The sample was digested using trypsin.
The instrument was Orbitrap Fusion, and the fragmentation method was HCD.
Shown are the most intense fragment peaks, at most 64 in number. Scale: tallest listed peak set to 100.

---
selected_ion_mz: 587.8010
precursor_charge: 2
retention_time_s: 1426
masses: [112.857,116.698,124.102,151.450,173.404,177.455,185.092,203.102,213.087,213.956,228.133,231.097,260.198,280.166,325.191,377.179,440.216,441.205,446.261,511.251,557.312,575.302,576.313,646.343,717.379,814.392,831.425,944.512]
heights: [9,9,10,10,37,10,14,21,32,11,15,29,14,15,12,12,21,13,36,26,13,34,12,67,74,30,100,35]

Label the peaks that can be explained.
260.198 (y_2 +LK) | 446.261 (y_4 +GE) | 575.302 (y_5 +E) | 646.343 (y_6 +A) | 717.379 (y_7 +A) | 831.425 (y_8 +N) | 944.512 (y_9 +L) | 231.097 (b_2 +ET) | 814.392 (y_8-NH3) | 213.087 (b_2-H2O) | 440.216 (b_4-H2O) | 441.205 (b_4-NH3) | 511.251 (b_5-H2O) | 203.102 (a_2) | 228.133 (LN internal)

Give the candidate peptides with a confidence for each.
ETLNAAEGELK
Posterior probability: 0.99

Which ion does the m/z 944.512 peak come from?
The peak at m/z 944.512 is the ion y_9, which here means the last 9 residues (LNAAEGELK), charge 1+.

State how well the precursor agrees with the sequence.
The error is -0.2 ppm relative to the theoretical m/z of 587.8011.